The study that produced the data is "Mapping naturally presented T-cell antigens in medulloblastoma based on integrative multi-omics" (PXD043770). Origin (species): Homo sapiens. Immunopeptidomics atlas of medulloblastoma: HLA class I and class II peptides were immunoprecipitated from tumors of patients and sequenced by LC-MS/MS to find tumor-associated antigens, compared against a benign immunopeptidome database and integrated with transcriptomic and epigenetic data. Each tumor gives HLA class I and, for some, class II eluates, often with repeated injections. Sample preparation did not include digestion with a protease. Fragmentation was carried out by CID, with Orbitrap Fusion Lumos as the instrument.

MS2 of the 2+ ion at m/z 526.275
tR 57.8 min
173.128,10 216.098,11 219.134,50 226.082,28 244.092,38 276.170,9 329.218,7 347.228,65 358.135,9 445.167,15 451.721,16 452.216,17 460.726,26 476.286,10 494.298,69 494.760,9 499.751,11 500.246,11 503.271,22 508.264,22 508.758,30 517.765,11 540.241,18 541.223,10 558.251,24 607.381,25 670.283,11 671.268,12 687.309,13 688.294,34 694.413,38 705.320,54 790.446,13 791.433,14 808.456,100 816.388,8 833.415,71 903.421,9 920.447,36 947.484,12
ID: NENSLFKSL - 99%
Modified residues: none
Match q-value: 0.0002
From protein: Clathrin heavy chain 1 (CLTC, Q00610)
Protein positions: 935-943
Species: Homo sapiens
Neutral mass: 1050.535 Da
Order taken from the database: N1-E2
What each peak is:
219.134	y2
347.228	y3
494.298	y4
607.381	y5
694.413	y6
808.456	y7
244.092	b2
358.135	b3
445.167	b4
558.251	b5
705.320	b6
833.415	b7
920.447	b8
460.726	b8++
329.218	y3-H2O
476.286	y4-H2O
790.446	y7-H2O
791.433	y7-NH3
226.082	b2-H2O
540.241	b5-H2O
541.223	b5-NH3
687.309	b6-H2O
688.294	b6-NH3
816.388	b7-NH3
903.421	b8-NH3
451.721	b8-H2O++
452.216	b8-NH3++
216.098	a2
517.765	precursor-NH3++
276.170	FK internal